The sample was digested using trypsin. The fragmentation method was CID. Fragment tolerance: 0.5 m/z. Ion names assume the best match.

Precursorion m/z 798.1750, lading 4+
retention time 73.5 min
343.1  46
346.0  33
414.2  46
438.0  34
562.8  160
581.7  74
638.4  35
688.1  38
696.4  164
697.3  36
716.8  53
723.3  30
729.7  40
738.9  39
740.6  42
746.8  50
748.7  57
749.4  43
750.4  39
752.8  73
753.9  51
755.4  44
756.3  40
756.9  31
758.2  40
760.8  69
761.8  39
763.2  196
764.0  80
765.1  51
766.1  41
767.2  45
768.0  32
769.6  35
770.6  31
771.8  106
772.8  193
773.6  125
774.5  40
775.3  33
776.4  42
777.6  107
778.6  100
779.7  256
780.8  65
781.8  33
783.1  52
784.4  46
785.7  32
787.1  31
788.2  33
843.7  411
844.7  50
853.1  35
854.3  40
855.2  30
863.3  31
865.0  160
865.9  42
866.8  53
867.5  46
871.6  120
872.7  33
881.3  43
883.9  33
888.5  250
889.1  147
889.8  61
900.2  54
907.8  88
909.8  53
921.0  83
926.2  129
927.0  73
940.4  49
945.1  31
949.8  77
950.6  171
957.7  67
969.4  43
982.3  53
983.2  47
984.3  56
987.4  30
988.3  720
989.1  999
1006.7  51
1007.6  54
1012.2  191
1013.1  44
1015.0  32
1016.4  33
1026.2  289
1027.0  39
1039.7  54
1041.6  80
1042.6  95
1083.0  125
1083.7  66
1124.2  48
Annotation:
843.7,y16^2+
562.8,y16^3+
779.7,y22^3+
865.0,y25^3+ +NAA
888.5,y26^3+ +A
988.3,y29^3+ +DAL
1012.2,y30^3+ +A
343.1,b3 +[+57.0215]-VAD
414.2,b4 +A
696.4,b14^2+
Call: [+57.0215]-VADALANAAGHLDDLPGALSALSDLHAHKLR - weak; or VAD[+57.0215]ALANAAGHLDDLPGALSALSDLHAHKLR - very weak
Observed mass: 3188.671 Da